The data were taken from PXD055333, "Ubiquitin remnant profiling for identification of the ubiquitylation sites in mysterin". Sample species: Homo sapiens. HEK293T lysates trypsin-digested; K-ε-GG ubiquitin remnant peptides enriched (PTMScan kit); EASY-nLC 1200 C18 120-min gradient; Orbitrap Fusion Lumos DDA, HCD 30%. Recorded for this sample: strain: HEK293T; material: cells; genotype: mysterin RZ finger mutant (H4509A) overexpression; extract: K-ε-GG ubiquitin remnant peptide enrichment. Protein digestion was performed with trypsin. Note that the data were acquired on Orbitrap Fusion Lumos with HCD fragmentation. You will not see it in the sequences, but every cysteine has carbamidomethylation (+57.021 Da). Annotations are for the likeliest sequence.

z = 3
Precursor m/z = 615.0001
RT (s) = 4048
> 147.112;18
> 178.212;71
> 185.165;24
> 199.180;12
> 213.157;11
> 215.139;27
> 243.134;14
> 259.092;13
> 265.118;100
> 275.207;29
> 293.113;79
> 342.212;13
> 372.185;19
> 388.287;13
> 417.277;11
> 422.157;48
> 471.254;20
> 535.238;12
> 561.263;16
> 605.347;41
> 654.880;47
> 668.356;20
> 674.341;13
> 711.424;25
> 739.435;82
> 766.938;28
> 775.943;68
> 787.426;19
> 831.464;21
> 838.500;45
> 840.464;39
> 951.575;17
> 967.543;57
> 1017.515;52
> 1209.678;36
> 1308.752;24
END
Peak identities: y1 (147.11); y2 (275.21); y3 (388.29); y6 (739.44); y7 (838.50); y8 (967.54); y9 (1209.68); y9^2 (605.35); y10 (1308.75); y10^2 (654.88); y11^2 (711.42); y12^2 (775.94); y13^2 (840.46); b2 (293.11); b3 (422.16); b4 (535.24); y12-18^2 (766.94); y13-18^2 (831.46); a2 (265.12); EI-28 internal (215.14); EI internal (243.13); EE internal (259.09); VK(+114.04) internal (342.21); K(+114.04)E internal (372.19); VK(+114.04)E internal (471.25)
What it could be:
1. YEEIVK(+114.04)EVSTYIKK (confident, 99%)
PTMs: a diglycine remnant of ubiquitin on K6
Molecular formula: C84H135N19O27
Calculated mass: 1841.9775 Da
Explained intensity: 78%
Neutral mass: 1841.978 Da
Stretches of unproven order: S9-Y11